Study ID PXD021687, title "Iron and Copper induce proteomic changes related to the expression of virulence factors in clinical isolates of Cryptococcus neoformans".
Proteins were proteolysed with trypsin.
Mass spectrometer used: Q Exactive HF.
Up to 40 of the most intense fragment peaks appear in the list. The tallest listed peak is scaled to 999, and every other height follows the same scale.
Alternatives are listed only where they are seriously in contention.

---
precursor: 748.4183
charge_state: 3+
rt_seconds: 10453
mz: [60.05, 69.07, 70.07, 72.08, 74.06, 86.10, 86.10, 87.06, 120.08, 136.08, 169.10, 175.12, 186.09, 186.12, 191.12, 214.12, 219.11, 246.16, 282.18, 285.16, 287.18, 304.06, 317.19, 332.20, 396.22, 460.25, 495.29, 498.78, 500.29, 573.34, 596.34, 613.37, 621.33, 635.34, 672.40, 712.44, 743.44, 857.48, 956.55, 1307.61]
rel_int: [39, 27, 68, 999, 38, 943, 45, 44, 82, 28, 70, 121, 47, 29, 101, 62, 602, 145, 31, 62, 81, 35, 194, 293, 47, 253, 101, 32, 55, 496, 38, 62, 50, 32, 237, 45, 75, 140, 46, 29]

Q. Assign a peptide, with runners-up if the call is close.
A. FAIPAINVTSSSVVNAVLE(me)AAR
Chance of being right: 90%

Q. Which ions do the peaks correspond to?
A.
m/z 175.12: y1
m/z 246.16: y2
m/z 317.19: y3
m/z 460.25: y4
m/z 573.34: y5
m/z 672.40: y6
m/z 743.44: y7
m/z 857.48: y8
m/z 956.55: y9
m/z 219.11: b2
m/z 332.20: b3
m/z 500.29: b5
m/z 613.37: b6
m/z 191.12: a2
m/z 169.10: internal PA
m/z 186.09: internal NA
m/z 186.12: internal NV-CO
m/z 214.12: internal NV
m/z 282.18: internal AIP
m/z 285.16: internal VNA
m/z 396.22: internal PAIN
m/z 495.29: internal PAINV
m/z 596.34: internal PAINVT
m/z 60.05: Imm-S
m/z 70.07: Imm-P
m/z 72.08: Imm-V
m/z 74.06: Imm-T
m/z 86.10: Imm-L/I
m/z 87.06: Imm-N
m/z 120.08: Imm-F

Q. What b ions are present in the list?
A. b2, b3, b5 and b6.